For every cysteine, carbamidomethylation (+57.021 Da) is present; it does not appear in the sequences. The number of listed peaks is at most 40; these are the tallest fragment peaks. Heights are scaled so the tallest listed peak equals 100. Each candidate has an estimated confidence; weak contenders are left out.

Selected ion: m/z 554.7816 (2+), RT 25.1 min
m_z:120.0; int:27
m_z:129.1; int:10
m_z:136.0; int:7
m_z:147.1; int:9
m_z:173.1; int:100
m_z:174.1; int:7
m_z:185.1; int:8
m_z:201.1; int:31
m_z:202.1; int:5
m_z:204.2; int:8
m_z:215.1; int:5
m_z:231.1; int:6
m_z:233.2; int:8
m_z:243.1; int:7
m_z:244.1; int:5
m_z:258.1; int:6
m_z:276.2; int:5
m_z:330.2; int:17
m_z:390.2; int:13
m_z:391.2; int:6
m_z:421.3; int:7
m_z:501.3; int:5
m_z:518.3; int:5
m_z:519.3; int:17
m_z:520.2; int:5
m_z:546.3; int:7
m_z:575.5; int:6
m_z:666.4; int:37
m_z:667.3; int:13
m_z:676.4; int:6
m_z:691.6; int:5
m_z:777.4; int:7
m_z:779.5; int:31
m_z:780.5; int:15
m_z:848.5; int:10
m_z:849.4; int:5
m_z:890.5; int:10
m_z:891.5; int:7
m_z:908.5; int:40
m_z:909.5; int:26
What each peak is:
- y1, 147.1
- y2, 276.2
- y3, 390.2
- y4, 519.3
- y5, 666.4
- y6, 779.5
- y7, 908.5
- b2, 201.1
- b3, 330.2
- y1-H2O, 129.1
- y2-H2O, 258.1
- y4-H2O, 501.3
- y7-H2O, 890.5
- a2, 173.1
- imm. F, 120.0
- y4 iso1, 520.2
- y5 iso1, 667.3
- y6 iso1, 780.5
- y7 iso1, 909.5
Candidate peptides:
  SLELFENEK (secure, 99%)
Precursor mass error: +3.5 ppm
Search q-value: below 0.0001
Residues the ladder does not order: S1-L2

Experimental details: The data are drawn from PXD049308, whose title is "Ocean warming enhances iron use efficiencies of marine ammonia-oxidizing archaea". Biological source: Nitrosopumilus maritimus SCM1. Conditions of this sample: strain: SCM1; material: whole cells; medium: trace metal clean medium with 1 mM ammonia. Enzyme: trypsin. Spectrometer: Orbitrap Fusion. Low-resolution MS/MS; allow 0.5 m/z on fragment masses.